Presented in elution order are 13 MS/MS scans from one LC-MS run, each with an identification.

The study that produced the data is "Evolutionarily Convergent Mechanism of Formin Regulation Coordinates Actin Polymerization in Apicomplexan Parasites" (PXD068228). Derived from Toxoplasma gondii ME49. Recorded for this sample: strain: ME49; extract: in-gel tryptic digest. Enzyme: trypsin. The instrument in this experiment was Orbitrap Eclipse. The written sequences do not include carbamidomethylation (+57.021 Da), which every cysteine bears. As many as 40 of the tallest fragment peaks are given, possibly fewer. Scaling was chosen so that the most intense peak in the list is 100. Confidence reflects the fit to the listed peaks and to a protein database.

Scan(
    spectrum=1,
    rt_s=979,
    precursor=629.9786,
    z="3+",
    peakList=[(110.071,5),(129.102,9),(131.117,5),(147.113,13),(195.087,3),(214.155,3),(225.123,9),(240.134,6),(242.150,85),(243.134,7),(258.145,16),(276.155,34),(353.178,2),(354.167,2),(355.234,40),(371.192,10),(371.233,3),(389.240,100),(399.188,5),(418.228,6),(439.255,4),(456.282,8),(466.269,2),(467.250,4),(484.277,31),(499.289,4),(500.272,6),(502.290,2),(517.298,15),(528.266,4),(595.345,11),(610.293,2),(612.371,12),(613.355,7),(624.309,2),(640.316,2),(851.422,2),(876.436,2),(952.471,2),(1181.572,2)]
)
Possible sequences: {"HGASEKPAGTTSFQAPSSK": "fairly confident, 90%"}
Modified residues: none
Molecular formula: C80H126N24O29
Precursor error: +0.9 ppm
Order not fixed by the main ion series: H1-G2, A3-K6, A8-T10, S12-A15, P16-S18
Interpreted peaks:
147.113	y1
418.228	y4
851.422	y8
952.471	y9
1181.572	y12
195.087	b2
610.293	b6
129.102	y1-18
110.071	H immonium

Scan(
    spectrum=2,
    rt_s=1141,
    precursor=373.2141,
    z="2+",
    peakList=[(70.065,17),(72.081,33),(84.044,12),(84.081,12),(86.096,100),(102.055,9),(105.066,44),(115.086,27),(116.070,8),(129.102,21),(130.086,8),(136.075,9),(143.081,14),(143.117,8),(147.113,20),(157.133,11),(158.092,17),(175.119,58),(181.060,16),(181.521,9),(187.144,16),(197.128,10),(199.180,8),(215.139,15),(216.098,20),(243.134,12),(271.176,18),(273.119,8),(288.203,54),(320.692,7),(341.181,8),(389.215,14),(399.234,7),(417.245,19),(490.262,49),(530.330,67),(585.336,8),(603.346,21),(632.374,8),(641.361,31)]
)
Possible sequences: {"AALDSLR": "fairly confident, 85%"}
Modified residues: none
Molecular formula: C31H56N10O11
Precursor error: +0.9 ppm
Order not fixed by the main ion series: D4-S5
Interpreted peaks:
175.119	y1
288.203	y2
490.262	y4
603.346	y5
143.081	b2
158.092	y1-17
271.176	y2-17
585.336	y5-18
115.086	a2
86.096	L/I immonium

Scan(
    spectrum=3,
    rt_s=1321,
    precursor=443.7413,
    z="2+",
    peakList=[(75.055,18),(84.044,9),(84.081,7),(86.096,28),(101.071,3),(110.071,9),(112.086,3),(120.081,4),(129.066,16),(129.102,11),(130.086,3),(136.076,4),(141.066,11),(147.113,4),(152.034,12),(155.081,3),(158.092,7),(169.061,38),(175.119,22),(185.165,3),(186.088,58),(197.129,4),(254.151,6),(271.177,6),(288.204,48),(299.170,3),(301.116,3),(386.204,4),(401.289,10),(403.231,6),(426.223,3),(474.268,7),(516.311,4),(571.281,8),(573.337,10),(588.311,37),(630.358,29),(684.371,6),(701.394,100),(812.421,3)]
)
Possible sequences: {"GQAGGDLLR": "confident, 99%"}
Modified residues: none
Molecular formula: C36H63N13O13
Precursor error: +1.4 ppm
Order not fixed by the main ion series: G1-Q2
Interpreted peaks:
175.119	y1
288.204	y2
401.289	y3
516.311	y4
573.337	y5
630.358	y6
701.394	y7
186.088	b2
271.177	y2-17
684.371	y7-17
812.421	y8-17
169.061	b2-17
158.092	a2
129.066	internal AG
301.116	internal AGGD
84.044	Q-17 immonium
86.096	L/I immonium
101.071	Q immonium
112.086	R-17 immonium

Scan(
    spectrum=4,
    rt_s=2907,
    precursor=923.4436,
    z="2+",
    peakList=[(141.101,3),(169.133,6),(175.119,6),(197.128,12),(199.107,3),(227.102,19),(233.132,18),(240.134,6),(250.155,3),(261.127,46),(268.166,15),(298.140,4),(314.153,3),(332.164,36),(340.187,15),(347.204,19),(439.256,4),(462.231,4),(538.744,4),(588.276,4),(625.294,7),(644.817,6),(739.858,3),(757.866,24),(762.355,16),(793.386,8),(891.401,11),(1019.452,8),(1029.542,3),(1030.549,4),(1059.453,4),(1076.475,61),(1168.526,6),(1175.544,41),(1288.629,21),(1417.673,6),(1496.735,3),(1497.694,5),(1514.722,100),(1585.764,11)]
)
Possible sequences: {"M[Oxidation]LAPEIVGQEHYDTAR": "confident, 99%"}
Modified residues: oxidation on M1
Molecular formula: C79H124N22O27S
Precursor error: -0.0 ppm
Order not fixed by the main ion series: M1-L2, T14-A15
Interpreted peaks:
175.119	y1
347.204	y3
462.231	y4
625.294	y5
762.355	y6
891.401	y7
1019.452	y8
1076.475	y9
538.744	y9(2+)
1175.544	y10
588.276	y10(2+)
1288.629	y11
644.817	y11(2+)
1417.673	y12
1514.722	y13
757.866	y13(2+)
1585.764	y14
793.386	y14(2+)
261.127	b2
332.164	b3
1059.453	y9-17
1497.694	y13-17
197.128	b2-64
268.166	b3-64
314.153	b3-18
233.132	a2
199.107	internal PE-28
227.102	internal PE
298.140	internal APE
340.187	internal PEI
439.256	internal PEIV

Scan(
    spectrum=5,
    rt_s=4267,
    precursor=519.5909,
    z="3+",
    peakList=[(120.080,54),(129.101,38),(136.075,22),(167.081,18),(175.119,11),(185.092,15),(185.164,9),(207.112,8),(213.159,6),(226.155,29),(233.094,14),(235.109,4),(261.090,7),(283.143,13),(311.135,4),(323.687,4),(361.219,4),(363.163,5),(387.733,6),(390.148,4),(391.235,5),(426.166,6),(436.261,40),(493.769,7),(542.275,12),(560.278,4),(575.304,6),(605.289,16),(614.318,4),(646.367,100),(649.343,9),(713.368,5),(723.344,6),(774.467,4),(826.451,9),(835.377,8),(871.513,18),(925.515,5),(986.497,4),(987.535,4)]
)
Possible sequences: {"EMFYDPKPNFLR": "confident, 99%"}
Modified residues: none
Molecular formula: C73H105N17O19S
Precursor error: +1.0 ppm
Order not fixed by the main ion series: E1-M2, P8-L11
Interpreted peaks:
175.119	y1
646.367	y5
323.687	y5(2+)
774.467	y6
387.733	y6(2+)
871.513	y7
436.261	y7(2+)
493.769	y8(2+)
575.304	y9(2+)
261.090	b2
390.148	b3-18
233.094	a2
226.155	internal PK
426.166	internal FYD
120.080	F immonium
136.075	Y immonium

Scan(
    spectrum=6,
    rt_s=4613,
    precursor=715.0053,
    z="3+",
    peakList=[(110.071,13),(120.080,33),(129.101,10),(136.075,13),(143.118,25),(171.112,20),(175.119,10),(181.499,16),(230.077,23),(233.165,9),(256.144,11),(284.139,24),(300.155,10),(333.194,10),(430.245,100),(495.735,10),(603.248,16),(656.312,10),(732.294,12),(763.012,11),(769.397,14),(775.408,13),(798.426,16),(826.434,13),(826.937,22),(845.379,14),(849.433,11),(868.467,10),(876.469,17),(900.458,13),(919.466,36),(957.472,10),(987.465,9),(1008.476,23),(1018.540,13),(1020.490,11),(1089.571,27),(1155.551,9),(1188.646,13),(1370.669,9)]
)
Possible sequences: {"NDDM[Oxidation]GPTAHVAVGFEGVPWK": "fairly confident, 90%"}
Modified residues: oxidation on M4
Molecular formula: C95H139N25O30S
Precursor error: +4.7 ppm
Order not fixed by the main ion series: N1-D2, D3-M4, G5-H9, G13-V17, W19-K20
Interpreted peaks:
333.194	y2
430.245	y3
919.466	y8
1018.540	y9
1089.571	y10
1188.646	y11
826.434	y16(2+)
957.472	y18(2+)
230.077	b2
129.101	y1-18
143.118	internal VA-28
171.112	internal VA
256.144	internal PW-28
284.139	internal PW
110.071	H immonium
120.080	F immonium
826.937	y16(2+) 13C

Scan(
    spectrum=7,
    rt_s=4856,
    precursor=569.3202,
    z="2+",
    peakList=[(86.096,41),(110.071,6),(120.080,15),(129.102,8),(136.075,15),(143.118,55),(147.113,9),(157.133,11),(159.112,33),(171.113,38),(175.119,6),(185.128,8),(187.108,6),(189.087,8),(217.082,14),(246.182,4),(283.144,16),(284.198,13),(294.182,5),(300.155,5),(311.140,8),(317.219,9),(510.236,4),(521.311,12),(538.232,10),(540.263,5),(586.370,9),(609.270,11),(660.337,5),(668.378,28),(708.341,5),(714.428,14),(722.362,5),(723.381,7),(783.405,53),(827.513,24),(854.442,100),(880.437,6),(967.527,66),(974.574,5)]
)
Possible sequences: {"AVIADFGFAVK": "confident, 99%"}
Modified residues: none
Molecular formula: C55H84N12O14
Precursor error: +2.5 ppm
Order not fixed by the main ion series: A1-V2, G7-F8
Interpreted peaks:
147.113	y1
246.182	y2
317.219	y3
521.311	y5
668.378	y6
783.405	y7
854.442	y8
967.527	y9
171.113	b2
284.198	b3
129.102	y1-18
143.118	a2
157.133	internal IA-28
185.128	internal IA
300.155	internal IAD
86.096	L/I immonium
120.080	F immonium

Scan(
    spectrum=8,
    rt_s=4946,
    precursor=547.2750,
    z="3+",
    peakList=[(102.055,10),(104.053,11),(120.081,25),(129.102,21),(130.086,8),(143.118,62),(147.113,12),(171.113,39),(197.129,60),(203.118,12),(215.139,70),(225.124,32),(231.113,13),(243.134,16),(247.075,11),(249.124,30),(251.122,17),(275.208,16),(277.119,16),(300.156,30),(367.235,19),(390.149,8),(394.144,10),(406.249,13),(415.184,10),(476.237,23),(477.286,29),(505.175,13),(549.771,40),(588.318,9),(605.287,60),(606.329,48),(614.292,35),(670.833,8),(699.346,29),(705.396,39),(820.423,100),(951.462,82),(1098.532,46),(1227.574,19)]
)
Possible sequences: {"ELGLEFMDVEAMKK": "confident, 99%"}
Modified residues: none
Molecular formula: C72H118N16O23S2
Precursor error: +2.1 ppm
Order not fixed by the main ion series: E1-L2
Interpreted peaks:
147.113	y1
275.208	y2
406.249	y3
477.286	y4
606.329	y5
705.396	y6
820.423	y7
951.462	y8
476.237	y8(2+)
1098.532	y9
549.771	y9(2+)
1227.574	y10
614.292	y10(2+)
670.833	y11(2+)
699.346	y12(2+)
243.134	b2
300.156	b3
129.102	y1-18
130.086	y1-17
588.318	y5-18
605.287	y10-18(2+)
225.124	b2-18
102.055	a1
215.139	a2
143.118	internal LG-28
171.113	internal LG
247.075	internal MD
249.124	internal EF-28
277.119	internal EF
394.144	internal FMD
415.184	internal DVEA
104.053	M immonium
120.081	F immonium

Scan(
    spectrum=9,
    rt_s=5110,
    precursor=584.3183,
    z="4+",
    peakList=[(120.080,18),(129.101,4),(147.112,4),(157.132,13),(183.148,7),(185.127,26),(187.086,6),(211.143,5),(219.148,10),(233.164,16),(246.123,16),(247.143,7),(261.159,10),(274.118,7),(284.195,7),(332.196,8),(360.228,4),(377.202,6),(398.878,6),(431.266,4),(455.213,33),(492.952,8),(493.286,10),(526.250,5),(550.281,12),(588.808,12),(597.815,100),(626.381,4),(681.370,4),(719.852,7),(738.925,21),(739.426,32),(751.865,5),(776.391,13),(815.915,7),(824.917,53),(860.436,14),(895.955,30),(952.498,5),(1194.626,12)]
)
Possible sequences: {"LAVFLAAPLEDPRDALQHTEK": "confident, 99%"}
Modified residues: none
Molecular formula: C105H168N28O32
Precursor error: +2.6 ppm
Order not fixed by the main ion series: L1-A2, E10-D11, P12-H18, T19-E20
Interpreted peaks:
147.112	y1
377.202	y3
1194.626	y10
597.815	y10(2+)
398.878	y10(3+)
719.852	y12(2+)
776.391	y13(2+)
824.917	y14(2+)
550.281	y14(3+)
860.436	y15(2+)
895.955	y16(2+)
952.498	y17(2+)
185.127	b2
284.195	b3
431.266	b4
129.101	y1-18
588.808	y10-18(2+)
815.915	y14-18(2+)
157.132	a2
183.148	internal PL-28
211.143	internal PL
219.148	internal VF-28
233.164	internal FL-28
247.143	internal VF
261.159	internal FL
332.196	internal FLA
360.228	internal VFL
455.213	internal PLED
681.370	internal PRDALQ
120.080	F immonium

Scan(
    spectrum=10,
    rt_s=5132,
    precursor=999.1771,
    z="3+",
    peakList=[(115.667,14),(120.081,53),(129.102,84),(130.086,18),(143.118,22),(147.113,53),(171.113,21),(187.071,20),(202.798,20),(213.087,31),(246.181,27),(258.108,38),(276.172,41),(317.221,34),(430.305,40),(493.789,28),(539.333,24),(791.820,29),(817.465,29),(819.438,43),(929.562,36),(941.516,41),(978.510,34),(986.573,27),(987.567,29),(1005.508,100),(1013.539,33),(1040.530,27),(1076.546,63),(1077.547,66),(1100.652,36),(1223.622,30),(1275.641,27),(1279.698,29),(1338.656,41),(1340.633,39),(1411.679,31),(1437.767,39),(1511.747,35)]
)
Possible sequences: {"VAFKPVSSIGLEQETADFAGEM[Oxidation]NQLAVK": "fairly confident, 90%"}
Modified residues: oxidation on M22
Molecular formula: C132H211N33O44S
Precursor error: +2.9 ppm
Order not fixed by the main ion series: V1-A2, F3-K4, P5-I9, L11-A16, G20-E21, M22-Q24
Interpreted peaks:
147.113	y1
246.181	y2
317.221	y3
430.305	y4
819.438	y7
1005.508	y9
1076.546	y10
1223.622	y11
1338.656	y12
1275.641	y24(2+)
171.113	b2
929.562	b9
986.573	b10
493.789	b10(2+)
129.102	y1-18
130.086	y1-17
941.516	y9-64
143.118	a2
187.071	internal AD
258.108	internal EQ
276.172	internal FK
120.081	F immonium
1077.547	y10 13C

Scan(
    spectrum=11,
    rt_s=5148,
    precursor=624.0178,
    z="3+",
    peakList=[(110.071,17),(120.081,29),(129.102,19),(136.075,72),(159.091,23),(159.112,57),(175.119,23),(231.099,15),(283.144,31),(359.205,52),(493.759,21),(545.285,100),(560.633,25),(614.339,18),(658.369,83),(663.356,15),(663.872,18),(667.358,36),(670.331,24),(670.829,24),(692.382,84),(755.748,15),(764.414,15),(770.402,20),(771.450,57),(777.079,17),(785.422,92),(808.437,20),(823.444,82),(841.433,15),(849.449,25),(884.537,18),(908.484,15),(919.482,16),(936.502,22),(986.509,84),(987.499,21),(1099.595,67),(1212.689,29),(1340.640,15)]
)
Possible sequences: {"GVVRPNAEYLLLWPSR": "fairly confident, 90%"}
Modified residues: none
Molecular formula: C87H136N24O22
Precursor error: +2.9 ppm
Order not fixed by the main ion series: G1-E8, P14-S15
Interpreted peaks:
175.119	y1
359.205	y3
545.285	y4
658.369	y5
771.450	y6
884.537	y7
823.444	b8
986.509	b9
493.759	b9(2+)
1099.595	b10
129.102	a2
283.144	internal PNA
136.075	Y immonium
159.091	W immonium

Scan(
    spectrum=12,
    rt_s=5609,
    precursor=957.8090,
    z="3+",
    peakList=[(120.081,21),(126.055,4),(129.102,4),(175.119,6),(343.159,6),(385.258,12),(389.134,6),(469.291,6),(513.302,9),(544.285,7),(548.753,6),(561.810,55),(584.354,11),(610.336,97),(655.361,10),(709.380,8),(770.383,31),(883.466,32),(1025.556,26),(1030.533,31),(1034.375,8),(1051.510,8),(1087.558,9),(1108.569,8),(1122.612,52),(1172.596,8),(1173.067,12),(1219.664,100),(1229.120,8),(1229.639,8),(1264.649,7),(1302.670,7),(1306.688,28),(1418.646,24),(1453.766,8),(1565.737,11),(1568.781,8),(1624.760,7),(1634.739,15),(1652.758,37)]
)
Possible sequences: {"RAAAVADDIFGSEDFSPPPMNVAGAPLR": "confident, 99%"}
Modified residues: none
Molecular formula: C126H195N35O40S
Precursor error: +1.1 ppm
Order not fixed by the main ion series: R1-V5, A6-D7, S12-E13, P19-V22, A23-A25, P26-L27
Interpreted peaks:
175.119	y1
385.258	y3
584.354	y6
1025.556	y10
1122.612	y11
561.810	y11(2+)
1219.664	y12
610.336	y12(2+)
1306.688	y13
1453.766	y14
1568.781	y15
469.291	b5
655.361	b7
770.383	b8
883.466	b9
1030.533	b10
1087.558	b11
544.285	b11(2+)
1418.646	b14
1565.737	b15
1652.758	b16
1634.739	b16-18
1624.760	a16
389.134	internal GSED
120.081	F immonium

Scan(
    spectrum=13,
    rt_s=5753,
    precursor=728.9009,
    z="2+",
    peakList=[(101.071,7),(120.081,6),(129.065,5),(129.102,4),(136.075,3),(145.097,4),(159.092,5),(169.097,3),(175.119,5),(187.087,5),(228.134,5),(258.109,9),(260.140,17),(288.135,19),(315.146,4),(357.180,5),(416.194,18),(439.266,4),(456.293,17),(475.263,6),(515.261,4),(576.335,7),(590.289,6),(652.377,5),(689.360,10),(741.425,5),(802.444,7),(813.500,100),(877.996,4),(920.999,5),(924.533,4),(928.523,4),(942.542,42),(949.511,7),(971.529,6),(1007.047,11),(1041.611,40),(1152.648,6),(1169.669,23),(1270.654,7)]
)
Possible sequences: {"TWQVEPFIPALR": "confident, 99%"}
Modified residues: none
Molecular formula: C70H105N17O17
Precursor error: -0.1 ppm
Order not fixed by the main ion series: T1-W2, P6-I8, P9-L11
Interpreted peaks:
175.119	y1
456.293	y4
813.500	y7
942.542	y8
1041.611	y9
1169.669	y10
288.135	b2
416.194	b3
515.261	b4
439.266	y4-17
924.533	y8-18
1152.648	y10-17
576.335	y10-18(2+)
260.140	a2
169.097	internal PA
228.134	internal QV
315.146	internal WQ
357.180	internal QVE
101.071	Q immonium
120.081	F immonium
159.092	W immonium